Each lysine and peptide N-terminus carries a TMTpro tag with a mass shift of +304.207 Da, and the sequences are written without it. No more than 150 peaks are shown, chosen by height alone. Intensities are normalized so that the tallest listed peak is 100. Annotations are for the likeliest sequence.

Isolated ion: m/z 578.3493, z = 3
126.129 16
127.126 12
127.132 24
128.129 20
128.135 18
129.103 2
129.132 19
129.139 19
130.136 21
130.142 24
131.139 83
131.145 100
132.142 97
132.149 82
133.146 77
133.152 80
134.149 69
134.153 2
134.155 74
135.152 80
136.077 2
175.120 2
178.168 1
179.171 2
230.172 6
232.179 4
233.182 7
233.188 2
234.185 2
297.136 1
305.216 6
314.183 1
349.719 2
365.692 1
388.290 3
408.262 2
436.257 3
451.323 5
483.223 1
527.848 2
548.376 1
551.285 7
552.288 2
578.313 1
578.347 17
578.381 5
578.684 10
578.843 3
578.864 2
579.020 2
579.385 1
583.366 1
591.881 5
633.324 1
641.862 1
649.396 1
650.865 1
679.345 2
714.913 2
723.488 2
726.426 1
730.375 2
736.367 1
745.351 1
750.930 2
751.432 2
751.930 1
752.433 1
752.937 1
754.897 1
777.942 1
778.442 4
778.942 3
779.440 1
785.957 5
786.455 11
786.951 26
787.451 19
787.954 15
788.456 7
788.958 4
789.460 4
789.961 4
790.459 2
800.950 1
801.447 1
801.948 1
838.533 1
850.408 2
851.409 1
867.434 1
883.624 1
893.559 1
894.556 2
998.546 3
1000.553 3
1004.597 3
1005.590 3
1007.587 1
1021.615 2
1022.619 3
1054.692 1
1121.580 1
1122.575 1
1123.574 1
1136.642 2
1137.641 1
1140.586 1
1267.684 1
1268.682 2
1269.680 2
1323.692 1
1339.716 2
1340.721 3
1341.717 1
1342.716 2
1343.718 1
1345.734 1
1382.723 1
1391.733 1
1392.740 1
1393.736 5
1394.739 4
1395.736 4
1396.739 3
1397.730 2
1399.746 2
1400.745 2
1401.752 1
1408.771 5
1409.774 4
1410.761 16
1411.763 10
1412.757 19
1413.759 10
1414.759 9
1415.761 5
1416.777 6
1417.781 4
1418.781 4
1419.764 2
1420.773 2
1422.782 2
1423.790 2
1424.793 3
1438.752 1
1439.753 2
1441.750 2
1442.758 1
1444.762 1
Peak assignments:
131.145  tag reporter
132.142  tag reporter
131.139  tag reporter
132.149  tag reporter
135.152  tag reporter
133.152  tag reporter
133.146  tag reporter
134.155  tag reporter
134.149  tag reporter
130.142  tag reporter
127.132  tag reporter
130.136  tag reporter
128.129  tag reporter
129.139  tag reporter
129.132  tag reporter
128.135  tag reporter
578.347  p+++
126.129  tag reporter
127.126  tag reporter
578.684  p+++ M+1
551.285  b2
305.216  cleaved tag
591.881  y5++
451.323  y1
436.257  b1
579.020  p+++ M+2
679.345  b3
850.408  b5
527.848  y4++
134.153  tag reporter
552.288  b2 M+1
408.262  a1
649.396  y6++
641.862  b6++
583.366  y5-NH3++
1054.692  y4
883.624  y2
851.409  b5 M+1
736.367  b4
Peptide: MDQGNKK (prob. 90%)
Modified residues: only the fixed ones
Theoretical neutral mass: 1732.0123 Da
Intensity explained: 73%
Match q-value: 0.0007
From protein: Protein Red (Ik, Q9Z1M8)
Protein's organism: Mus musculus
Precursor neutral mass: 1732.026 Da

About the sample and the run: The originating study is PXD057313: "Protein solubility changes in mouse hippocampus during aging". The sample was prepared from Mus musculus. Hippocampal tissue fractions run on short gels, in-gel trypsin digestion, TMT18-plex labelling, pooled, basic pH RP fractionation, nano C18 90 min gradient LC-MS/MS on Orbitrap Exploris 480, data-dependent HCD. Conditions of this sample: run type: fraction series; material: hippocampus; fraction: 8. Protein cleavage by trypsin. The measurements used Orbitrap Exploris 480 as the mass spectrometer and HCD for fragmentation.